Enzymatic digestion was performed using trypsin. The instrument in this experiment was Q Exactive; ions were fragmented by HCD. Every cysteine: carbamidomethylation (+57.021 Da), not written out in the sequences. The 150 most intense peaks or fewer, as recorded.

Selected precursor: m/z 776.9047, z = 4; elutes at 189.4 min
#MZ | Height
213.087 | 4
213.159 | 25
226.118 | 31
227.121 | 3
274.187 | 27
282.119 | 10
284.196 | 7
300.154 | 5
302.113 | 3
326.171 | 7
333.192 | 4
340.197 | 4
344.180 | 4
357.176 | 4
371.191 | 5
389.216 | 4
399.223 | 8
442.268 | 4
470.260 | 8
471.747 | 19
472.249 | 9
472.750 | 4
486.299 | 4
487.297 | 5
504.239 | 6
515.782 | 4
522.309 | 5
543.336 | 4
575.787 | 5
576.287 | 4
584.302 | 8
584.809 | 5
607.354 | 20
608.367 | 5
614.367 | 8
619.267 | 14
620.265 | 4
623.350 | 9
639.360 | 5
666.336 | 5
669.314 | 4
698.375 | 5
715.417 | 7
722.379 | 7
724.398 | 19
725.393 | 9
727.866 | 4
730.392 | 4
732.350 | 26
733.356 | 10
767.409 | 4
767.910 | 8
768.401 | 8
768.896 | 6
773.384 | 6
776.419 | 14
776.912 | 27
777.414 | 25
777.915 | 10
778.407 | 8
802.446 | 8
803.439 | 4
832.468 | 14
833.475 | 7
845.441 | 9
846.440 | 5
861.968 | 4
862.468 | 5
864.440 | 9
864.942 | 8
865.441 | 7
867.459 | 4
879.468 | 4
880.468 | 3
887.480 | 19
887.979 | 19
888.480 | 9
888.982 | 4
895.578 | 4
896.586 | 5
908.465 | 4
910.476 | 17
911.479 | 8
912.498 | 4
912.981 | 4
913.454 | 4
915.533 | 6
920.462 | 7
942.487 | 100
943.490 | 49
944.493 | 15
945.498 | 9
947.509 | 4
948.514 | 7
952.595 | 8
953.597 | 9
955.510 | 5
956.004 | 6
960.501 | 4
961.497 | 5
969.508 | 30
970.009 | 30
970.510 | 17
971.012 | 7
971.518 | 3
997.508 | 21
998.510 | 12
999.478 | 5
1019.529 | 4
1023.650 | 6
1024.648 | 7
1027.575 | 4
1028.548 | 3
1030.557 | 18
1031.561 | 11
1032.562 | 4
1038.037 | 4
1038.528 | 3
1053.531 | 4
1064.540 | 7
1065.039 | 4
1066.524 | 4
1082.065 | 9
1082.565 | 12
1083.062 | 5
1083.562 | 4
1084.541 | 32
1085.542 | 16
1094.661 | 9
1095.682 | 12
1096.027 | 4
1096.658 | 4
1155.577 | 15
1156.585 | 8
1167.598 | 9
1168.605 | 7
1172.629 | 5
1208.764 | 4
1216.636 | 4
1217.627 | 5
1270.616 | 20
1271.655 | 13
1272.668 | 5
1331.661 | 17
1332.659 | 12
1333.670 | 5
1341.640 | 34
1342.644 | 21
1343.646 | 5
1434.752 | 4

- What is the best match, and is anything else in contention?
  1. FGKPLATSLDWDPNKGPLPQPLIDDDVR [very high, 99%]

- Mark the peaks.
  213.087 is int(DP) | 226.118 is int(PQ) | 227.121 is int(PQ) M+1 | 274.187 is y2 | 302.113 is int(DW) | 333.192 is b3 | 340.197 is int(PNK) | 389.216 is y3 | 471.747 is y8 2+ | 472.249 is y8 2+ M+1 | 472.750 is y8 2+ M+2 | 504.239 is y4 | 515.782 is b10 2+ | 543.336 is b5 | 575.787 is y10-NH3 2+ | 576.287 is y10-NH3 2+ M+1 | 584.302 is y10 2+ | 584.809 is y10 2+ M+1 | 607.354 is int(PNKGPL) | 614.367 is b6 | 619.267 is y5 | 620.265 is y5 M+1 | 666.336 is b12 2+ | 715.417 is b7 | 732.350 is y6 | 733.356 is y6 M+1 | 768.401 is y20 3+ | 776.912 is parent 4+ | 802.446 is b8 | 845.441 is y7 | 846.440 is y7 M+1 | 864.440 is b16 2+ | 864.942 is b16 2+ M+1 | 865.441 is b16 2+ M+2 | 887.480 is y16 2+ | 887.979 is y16 2+ M+1 | 888.480 is y16 2+ M+2 | 888.982 is y16 2+ M+3 | 915.533 is b9 | 942.487 is y8 | 943.490 is y8 M+1 | 944.493 is y8 M+2 | 945.498 is y8 M+3 | 960.501 is b18-H2O 2+ | 969.508 is b18 2+ | 970.009 is b18 2+ M+1 | 970.510 is b18 2+ M+2 | 971.012 is b18 2+ M+3 | 1030.557 is b10 | 1031.561 is b10 M+1 | 1032.562 is b10 M+2 | 1038.037 is y18 2+ | 1053.531 is y9-NH3 | 1082.065 is b20 2+ | 1082.565 is b20 2+ M+1 | 1083.062 is b20 2+ M+2 | 1083.562 is b20 2+ M+3 | 1167.598 is y10 | 1168.605 is y10 M+1 | 1216.636 is b11 | 1331.661 is b12 | 1332.659 is b12 M+1 | 1333.670 is b12 M+2 | 1434.752 is y13
Probably co-isolated: VLADASSWTTSFLR (2+), giving 213.159 is b2 | 284.196 is b3 | 399.223 is b4 | 470.260 is b5 | 623.350 is y5 | 724.398 is y6 | 910.476 is y7 | 997.508 is y8 | 1084.541 is y9 | 1155.577 is y10 | 1341.640 is y12